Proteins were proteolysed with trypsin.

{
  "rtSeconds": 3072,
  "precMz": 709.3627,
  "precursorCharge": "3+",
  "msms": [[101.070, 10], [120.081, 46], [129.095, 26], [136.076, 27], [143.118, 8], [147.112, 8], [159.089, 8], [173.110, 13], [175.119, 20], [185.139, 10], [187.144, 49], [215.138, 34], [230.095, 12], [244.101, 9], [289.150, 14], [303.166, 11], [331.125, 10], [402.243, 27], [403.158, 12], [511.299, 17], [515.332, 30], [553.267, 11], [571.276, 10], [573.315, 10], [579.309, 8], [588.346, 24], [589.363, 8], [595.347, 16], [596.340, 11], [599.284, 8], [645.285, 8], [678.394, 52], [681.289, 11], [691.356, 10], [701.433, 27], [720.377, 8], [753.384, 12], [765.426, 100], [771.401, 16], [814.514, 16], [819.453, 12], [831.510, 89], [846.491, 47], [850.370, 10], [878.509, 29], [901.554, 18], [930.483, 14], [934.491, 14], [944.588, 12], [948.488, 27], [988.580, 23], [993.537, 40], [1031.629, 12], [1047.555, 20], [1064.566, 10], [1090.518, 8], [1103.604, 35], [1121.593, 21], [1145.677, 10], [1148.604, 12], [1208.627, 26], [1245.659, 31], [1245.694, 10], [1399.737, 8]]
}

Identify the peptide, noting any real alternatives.
TIAQATQGFSGADLSYIVQR [0.90]

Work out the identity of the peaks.
101.070 Q immonium | 120.081 F immonium | 136.076 Y immonium | 175.119 y1 | 187.144 a2 | 215.138 b2 | 331.125 SGAD internal | 402.243 y3 | 515.332 y4 | 678.394 y5 | 753.384 b8-H2O | 765.426 y6 | 771.401 b8 | 878.509 y7 | 993.537 y8 | 1047.555 y9-NH3 | 1064.566 y9 | 1121.593 y10 | 1208.627 y11

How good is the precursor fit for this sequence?
The error is -6.6 ppm relative to the theoretical m/z of 709.3674.

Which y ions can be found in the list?
y1, y3, y4, y5, y6, y7, y8, y9, y10 and y11.

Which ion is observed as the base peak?
The ion observed at m/z 765.426 is y6. It represents the last 6 residues (SYIVQR), charge 1+.

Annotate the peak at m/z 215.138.
The m/z 215.138 peak is b2, meaning the first 2 residues (TI), charge 1+.